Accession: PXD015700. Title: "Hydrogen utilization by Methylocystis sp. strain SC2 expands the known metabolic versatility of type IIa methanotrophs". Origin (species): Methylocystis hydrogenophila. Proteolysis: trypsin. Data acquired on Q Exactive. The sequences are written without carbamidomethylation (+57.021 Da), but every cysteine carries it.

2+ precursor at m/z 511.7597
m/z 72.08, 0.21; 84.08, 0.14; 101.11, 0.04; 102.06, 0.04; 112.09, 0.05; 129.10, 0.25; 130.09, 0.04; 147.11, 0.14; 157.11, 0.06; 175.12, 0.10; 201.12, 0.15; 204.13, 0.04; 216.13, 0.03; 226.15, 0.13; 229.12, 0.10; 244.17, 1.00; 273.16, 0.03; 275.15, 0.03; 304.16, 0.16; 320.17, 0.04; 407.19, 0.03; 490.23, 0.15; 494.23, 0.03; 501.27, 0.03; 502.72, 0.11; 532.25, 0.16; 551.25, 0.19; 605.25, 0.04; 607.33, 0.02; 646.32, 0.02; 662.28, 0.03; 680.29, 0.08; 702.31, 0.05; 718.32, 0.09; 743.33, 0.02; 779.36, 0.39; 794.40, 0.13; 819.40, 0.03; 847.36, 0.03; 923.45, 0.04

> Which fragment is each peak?
244.17: y2 | 779.36: b7 | 129.10: y1-H2O | 72.08: immonium V | 201.12: a2 | 84.08: immonium K-NH3 | 147.11: y1 | 794.40: y7 | 226.15: y2-H2O | 229.12: b2 | 923.45: y8 | 102.06: immonium E | 130.09: y1-NH3 | 101.11: immonium K | 407.19: int. KYD | 494.23: int. SKYD | 216.13: int. SK | 273.16: int. GSK | 501.27: b5 | 646.32: b6-H2O

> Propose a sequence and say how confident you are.
VEGSKYDPK (confidence 0.99)

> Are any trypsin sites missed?
1, on the C-terminal side of K5.

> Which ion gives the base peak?
The signal at m/z 244.17 corresponds to y2, namely the last 2 residues (PK), charge 1+.

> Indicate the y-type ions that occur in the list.
y1, y2, y7 and y8.

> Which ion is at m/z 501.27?
You are looking at b5 at m/z 501.27, which corresponds to the first 5 residues (VEGSK), charge 1+.